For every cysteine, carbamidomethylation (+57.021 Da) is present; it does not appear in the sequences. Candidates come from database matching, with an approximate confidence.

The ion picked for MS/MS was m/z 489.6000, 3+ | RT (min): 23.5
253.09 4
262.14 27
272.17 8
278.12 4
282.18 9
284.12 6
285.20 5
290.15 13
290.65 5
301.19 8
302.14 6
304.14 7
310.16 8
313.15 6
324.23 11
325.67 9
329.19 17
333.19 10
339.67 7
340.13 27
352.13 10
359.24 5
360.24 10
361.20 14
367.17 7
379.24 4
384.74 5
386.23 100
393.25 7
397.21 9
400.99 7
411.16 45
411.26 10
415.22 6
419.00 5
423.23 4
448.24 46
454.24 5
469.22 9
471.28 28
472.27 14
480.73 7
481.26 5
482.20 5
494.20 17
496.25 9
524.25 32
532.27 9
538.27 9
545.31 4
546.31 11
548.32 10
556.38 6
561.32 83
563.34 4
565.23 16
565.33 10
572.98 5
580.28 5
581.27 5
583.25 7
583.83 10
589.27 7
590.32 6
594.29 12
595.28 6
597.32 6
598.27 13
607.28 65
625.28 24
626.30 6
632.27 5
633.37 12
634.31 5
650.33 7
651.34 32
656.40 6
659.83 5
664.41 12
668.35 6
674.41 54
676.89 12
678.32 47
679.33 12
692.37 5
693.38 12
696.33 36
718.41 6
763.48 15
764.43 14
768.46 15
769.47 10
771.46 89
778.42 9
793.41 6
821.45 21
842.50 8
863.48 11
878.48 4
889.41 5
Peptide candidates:
* SHDALTAPLLSVDK (high)
Mods: none; Calculated monoisotopic mass: 1465.7777 Da; Precursor mass error: +0.3 ppm; Bonds covered: 10 of 13; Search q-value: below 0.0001; Stretches of unproven order: S1-D3, D13-K14
Assignments: y2+ 262.14, y3+ 361.20, y4+ 448.24, y5+ 561.32, y6+ 674.41, y7+ 771.46, y7++ 386.23, y8+ 842.50, y9++ 472.27, b3+ 340.13, b4+ 411.16, b5+ 524.25, b6++ 313.15, b7+ 696.33, y6-H2O+ 656.40, b6-H2O+ 607.28, b6-H2O++ 304.14, b7-H2O+ 678.32, b7-H2O++ 339.67, a5+ 496.25, int HD 253.09, int APL 282.18, int SVD-H2O 284.12, int SVD 302.14, int PLL 324.23, int PLLS 411.26, int LSVD 415.22
Likely interfering peptide: SAGLLDTFR, 2+, precursor 490.26. Ions: y3+ 423.23, y5+ 651.34, y6+ 764.43, y7+ 821.45

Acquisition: Enzyme: trypsin. Spectra were acquired by HCD fragmentation; the instrument was Orbitrap Exploris 480.